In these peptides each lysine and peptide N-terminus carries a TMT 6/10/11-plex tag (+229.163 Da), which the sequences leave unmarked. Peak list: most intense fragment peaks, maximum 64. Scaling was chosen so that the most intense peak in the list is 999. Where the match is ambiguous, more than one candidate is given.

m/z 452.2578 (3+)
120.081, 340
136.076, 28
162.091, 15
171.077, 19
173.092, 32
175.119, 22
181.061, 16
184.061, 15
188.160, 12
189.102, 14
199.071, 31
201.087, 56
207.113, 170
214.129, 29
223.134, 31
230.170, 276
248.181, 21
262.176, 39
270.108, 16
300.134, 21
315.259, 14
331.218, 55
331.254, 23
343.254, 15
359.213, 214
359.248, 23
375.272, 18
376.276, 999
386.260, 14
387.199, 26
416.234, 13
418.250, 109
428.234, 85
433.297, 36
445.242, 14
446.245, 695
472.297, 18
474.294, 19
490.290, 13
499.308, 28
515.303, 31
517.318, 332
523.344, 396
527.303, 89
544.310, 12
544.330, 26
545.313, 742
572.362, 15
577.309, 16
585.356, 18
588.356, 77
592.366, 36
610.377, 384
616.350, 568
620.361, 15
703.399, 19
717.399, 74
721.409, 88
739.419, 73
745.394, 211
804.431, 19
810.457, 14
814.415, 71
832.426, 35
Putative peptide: ESVAESFK, secure
Theoretical neutral mass: 1353.7546 Da
Precursor mass error: -2.2 ppm
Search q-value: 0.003
Taxon: Drosophila melanogaster
Annotation: y1 376.276 | b3 545.313 | b2 446.245 | b4 616.350 | y2 523.344 | y3 610.377 | imm F 120.081 | a3 517.318 | whole tag 230.170 | b1 359.213 | b5 745.394 | a2 418.250 | b3-18 527.303 | y4-18 721.409 | b2-18 428.234 | a4 588.356 | a5 717.399 | y4 739.419 | b6-18 814.415 | int. AE 201.087 | a1 331.218 | y2^2 262.176 | y3-18 592.366 | b6 832.426 | int. AE-28 173.092 | y1-17 359.248 | a6 804.431 | y5 810.457

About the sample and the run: The sample is from Drosophila melanogaster. The sample: run type: fraction series; strain: w1118; material: thorax (skeletal muscle), male; mixed conditions: age 1 week and 8 weeks; fraction: 12. The digestion used trypsin. The mass spectrometer used was Orbitrap Fusion, with HCD as the fragmentation method.